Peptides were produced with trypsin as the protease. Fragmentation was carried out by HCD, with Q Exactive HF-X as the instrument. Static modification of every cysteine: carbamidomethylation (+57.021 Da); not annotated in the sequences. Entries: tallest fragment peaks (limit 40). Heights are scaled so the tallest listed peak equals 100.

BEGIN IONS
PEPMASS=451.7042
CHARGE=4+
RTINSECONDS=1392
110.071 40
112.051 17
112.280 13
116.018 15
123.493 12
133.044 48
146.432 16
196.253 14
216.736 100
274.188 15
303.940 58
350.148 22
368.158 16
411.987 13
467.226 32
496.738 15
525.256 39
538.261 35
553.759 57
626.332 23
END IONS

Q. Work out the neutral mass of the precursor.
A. 1802.788 Da [(m/z − 1.00728) × 4].

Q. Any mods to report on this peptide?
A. Yes, namely acetylation on the N-terminus.

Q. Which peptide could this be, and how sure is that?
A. [Acetyl]-SHTVACGGGGDHSHQVR 0.99

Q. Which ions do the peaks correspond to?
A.
274.188 → y2
626.332 → y5
496.738 → y9++
553.759 → y11++
368.158 → b3
467.226 → b4
538.261 → b5
350.148 → b3-H2O
110.071 → immonium H
133.044 → immonium C(cam)

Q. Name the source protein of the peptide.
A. Protein kinase C iota type (Prkci, Q62074), residues 11 to 27.